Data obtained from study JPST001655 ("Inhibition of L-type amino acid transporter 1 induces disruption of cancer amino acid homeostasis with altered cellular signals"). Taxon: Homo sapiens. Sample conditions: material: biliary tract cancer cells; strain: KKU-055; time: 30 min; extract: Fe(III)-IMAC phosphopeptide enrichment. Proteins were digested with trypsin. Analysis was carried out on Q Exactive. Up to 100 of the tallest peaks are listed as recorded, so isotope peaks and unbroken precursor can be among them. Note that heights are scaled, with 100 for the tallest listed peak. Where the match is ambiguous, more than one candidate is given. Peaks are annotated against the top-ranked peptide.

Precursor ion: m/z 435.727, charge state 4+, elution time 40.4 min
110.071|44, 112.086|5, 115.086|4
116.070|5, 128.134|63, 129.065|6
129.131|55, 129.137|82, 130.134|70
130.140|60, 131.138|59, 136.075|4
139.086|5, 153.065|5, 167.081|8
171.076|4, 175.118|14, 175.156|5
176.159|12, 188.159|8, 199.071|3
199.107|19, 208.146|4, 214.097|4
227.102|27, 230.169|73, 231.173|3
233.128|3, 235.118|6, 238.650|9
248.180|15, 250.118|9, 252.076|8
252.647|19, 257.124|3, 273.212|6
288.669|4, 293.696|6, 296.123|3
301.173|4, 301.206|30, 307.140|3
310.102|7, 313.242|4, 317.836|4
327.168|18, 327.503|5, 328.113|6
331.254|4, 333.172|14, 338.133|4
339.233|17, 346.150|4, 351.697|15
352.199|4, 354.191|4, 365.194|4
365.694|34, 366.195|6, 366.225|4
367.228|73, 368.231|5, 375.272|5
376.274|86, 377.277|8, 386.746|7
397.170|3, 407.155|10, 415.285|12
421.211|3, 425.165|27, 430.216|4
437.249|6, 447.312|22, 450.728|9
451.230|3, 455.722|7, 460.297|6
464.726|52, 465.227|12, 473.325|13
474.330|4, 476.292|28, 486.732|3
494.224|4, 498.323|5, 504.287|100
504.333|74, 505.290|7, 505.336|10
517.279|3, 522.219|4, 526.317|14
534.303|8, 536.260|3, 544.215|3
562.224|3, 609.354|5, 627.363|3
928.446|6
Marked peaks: 376.274 = y1, 447.312 = y2, 504.333 = y3, 367.228 = b1, 504.287 = b2, 252.647 = b2 2+, 301.173 = b3 2+, 365.694 = b4 2+, 430.216 = b5 2+, 421.211 = b5-H2O 2+, 928.446 = b6-H3PO4, 464.726 = b6-H3PO4 2+, 339.233 = a1, 476.292 = a2, 129.065 = internal-GA, 199.107 = internal-PE-CO, 227.102 = internal-PE, 235.118 = internal-HP, 110.071 = immonium H, 230.169 = whole tag, 128.134 = reporter, 129.131 = reporter, 129.137 = reporter, 130.134 = reporter, 130.140 = reporter, 131.138 = reporter, 231.173 = whole tag 13C, 366.195 = b4 2+ 13C, 368.231 = b1 13C, 377.277 = y1 13C, 465.227 = b6-H3PO4 2+ 13C, 505.290 = b2 13C, 505.336 = y3 13C
First choice: (+229.16)-HHPEES(+79.97)PLGAK(+229.16) (confidence 0.99)
Formula: C68[13C]8H121N18[15N]2O24P; Calculated monoisotopic mass: 1738.8809 Da; Share of listed intensity explained: 71%; Protein: SMC5-SMC6 complex localization factor protein 2 (SLF2, Q8IX21); Position in protein: 225-235; Taxon: Homo sapiens; Measured neutral mass: 1738.879 Da; Residues the ladder does not order: S6-L8